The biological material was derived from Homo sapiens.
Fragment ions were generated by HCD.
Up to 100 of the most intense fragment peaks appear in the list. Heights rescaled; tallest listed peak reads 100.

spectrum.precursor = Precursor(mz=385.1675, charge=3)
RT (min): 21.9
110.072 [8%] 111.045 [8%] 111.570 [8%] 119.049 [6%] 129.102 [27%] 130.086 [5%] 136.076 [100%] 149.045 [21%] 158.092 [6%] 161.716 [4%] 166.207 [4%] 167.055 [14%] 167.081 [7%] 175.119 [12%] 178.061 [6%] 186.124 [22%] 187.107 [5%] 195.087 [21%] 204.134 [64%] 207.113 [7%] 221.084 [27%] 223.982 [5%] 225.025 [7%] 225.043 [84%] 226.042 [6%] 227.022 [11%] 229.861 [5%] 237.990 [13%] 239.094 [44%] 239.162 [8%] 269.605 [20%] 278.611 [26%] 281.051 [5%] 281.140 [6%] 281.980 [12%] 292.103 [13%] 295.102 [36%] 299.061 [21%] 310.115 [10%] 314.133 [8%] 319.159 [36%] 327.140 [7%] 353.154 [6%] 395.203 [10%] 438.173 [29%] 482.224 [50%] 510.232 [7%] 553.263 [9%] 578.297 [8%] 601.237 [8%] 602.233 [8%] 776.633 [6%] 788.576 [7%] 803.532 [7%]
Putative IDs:
#1 GHDQYAYDGK	0.85
#2 GHN(+0.98)QYAYDGK	0.05
Precursor mass error: -2.5 ppm; Cleavages seen: 7 of 9
Ions assigned for the leading candidate:
204.13: y2
319.16: y3
482.22: y4
553.26: y5
195.09: b2
310.12: b3
438.17: b4
601.24: b5
129.10: y1-H2O
130.09: y1-NH3
186.12: y2-H2O
187.11: y2-NH3
292.10: b3-H2O
110.07: Imm-H
136.08: Imm-Y